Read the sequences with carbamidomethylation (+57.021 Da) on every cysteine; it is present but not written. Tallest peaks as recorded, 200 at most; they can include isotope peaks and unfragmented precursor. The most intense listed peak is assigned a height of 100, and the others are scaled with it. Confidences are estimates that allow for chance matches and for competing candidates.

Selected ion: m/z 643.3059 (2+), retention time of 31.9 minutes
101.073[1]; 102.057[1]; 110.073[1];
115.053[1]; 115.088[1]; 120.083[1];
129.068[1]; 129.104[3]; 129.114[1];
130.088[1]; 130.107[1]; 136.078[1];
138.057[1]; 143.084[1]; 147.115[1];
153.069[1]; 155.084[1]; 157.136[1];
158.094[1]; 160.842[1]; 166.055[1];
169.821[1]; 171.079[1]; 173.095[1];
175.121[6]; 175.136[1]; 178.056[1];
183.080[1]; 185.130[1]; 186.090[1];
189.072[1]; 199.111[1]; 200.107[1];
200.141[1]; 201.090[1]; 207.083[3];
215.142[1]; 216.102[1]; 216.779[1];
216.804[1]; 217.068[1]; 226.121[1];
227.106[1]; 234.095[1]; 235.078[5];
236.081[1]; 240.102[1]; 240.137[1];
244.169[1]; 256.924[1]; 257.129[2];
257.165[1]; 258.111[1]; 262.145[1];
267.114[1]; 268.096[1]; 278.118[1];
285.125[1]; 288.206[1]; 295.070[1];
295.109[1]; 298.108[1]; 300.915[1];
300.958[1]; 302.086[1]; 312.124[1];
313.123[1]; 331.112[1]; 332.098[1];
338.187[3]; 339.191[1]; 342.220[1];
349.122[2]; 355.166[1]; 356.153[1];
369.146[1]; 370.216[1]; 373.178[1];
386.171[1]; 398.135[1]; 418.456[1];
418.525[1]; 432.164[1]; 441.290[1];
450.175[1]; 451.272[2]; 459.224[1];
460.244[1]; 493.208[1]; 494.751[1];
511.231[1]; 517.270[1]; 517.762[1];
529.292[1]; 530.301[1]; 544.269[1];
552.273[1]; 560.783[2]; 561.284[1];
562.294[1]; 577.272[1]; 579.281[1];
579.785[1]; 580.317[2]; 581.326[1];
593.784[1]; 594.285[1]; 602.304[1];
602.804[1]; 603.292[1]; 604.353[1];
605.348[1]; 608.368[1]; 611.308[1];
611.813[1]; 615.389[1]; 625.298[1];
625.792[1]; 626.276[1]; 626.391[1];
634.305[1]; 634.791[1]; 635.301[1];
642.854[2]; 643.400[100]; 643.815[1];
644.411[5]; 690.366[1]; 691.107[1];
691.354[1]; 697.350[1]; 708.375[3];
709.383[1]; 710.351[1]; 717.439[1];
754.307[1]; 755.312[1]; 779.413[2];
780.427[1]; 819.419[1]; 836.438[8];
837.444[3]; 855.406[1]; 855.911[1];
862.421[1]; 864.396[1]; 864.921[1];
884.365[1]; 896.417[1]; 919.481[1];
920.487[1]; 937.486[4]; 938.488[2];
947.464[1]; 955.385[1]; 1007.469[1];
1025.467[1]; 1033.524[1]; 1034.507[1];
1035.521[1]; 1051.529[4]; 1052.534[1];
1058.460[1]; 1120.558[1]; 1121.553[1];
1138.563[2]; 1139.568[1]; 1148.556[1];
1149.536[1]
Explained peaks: 175.121 y(1) +R, 338.187 y(2) +Y, 451.272 y(3) +L, 580.317 y(4) +E, 708.375 y(5) +Q, 779.413 y(6) +A, 836.438 y(7) +G, 937.486 y(8) +T, 1051.529 y(9) +N, 1138.563 y(10) +S, 235.078 b(2) +M(ox)S, 349.122 b(3) +N, 450.175 b(4) +T, 158.094 y(1)-NH3, 690.366 y(5)-H2O, 691.354 y(5)-NH3, 919.481 y(8)-H2O, 460.244 y(8)-H2O++, 1033.524 y(9)-H2O, 1034.507 y(9)-NH3, 1120.558 y(10)-H2O, 560.783 y(10)-H2O++, 171.079 b(2)-CH4SO, 217.068 b(2)-H2O, 285.125 b(3)-CH4SO, 331.112 b(3)-H2O, 332.098 b(3)-NH3, 386.171 b(4)-CH4SO, 432.164 b(4)-H2O, 207.083 a(2), 611.308 precursor-CH4SO++, 634.305 precursor-H2O++, 634.791 precursor-NH3++, 129.068 int GA, 200.107 int AQ, 216.102 int NT, 240.102 int QE-H2O, 257.129 int GAQ, 258.111 int QE, 101.073 immonium Q, 102.057 immonium E, 129.114 immonium R, 136.078 immonium Y, 236.081 b(2) iso1, 339.191 y(2) iso1, 561.284 y(10)-H2O++ iso1, 581.326 y(4) iso1, 611.813 precursor-CH4SO++ iso1, 709.383 y(5) iso1, 837.444 y(7) iso1, 920.487 y(8)-H2O iso1, 938.488 y(8) iso1, 1052.534 y(9) iso1, 1121.553 y(10)-H2O iso1, 1139.568 y(10) iso1
Proposed peptides:
- M(ox)SNTGAQELYR - 99%
Mass error: +15.9 ppm; Intensity explained: 31%; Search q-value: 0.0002; Measured neutral mass: 1284.597 Da; Order not shown by the fragments: none

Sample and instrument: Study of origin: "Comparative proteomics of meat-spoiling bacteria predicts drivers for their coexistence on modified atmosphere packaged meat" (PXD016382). Sample conditions: material: bacterial cells; medium: meat simulation medium; time: exponential growth phase. The proteins had been digested by trypsin. Acquired on Q Exactive HF-X with HCD.